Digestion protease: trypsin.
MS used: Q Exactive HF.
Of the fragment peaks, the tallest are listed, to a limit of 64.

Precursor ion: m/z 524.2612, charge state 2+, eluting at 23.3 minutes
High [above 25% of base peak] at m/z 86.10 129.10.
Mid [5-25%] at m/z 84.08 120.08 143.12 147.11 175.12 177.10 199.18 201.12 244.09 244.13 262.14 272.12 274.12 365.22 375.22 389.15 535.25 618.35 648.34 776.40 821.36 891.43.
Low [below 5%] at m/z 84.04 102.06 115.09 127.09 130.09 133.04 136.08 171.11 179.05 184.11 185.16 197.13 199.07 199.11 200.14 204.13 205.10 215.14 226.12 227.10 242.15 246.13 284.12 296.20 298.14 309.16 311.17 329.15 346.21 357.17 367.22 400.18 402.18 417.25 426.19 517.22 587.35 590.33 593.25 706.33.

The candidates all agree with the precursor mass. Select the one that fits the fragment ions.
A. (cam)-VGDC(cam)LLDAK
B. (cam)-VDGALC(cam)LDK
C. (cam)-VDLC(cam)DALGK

The answer is B.

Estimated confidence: 90%
Ion assignments: {"147.11": "y(1)", "262.14": "y(2)", "375.22": "y(3)", "535.25": "y(4)", "648.34": "y(5)", "776.40": "y(7)", "891.43": "y(8)", "272.12": "b(2)", "329.15": "b(3)", "400.18": "b(4)", "130.09": "y(1)-NH3", "129.10": "a(1)", "244.13": "a(2)", "242.15": "GAL internal", "244.09": "DGA internal", "246.13": "LC(cam)-CO internal", "274.12": "LC(cam) internal", "389.15": "C(cam)LD internal", "402.18": "GALC(cam) internal", "84.08": "imm. K-NH3", "86.10": "imm. L/I", "133.04": "imm. C(cam)"}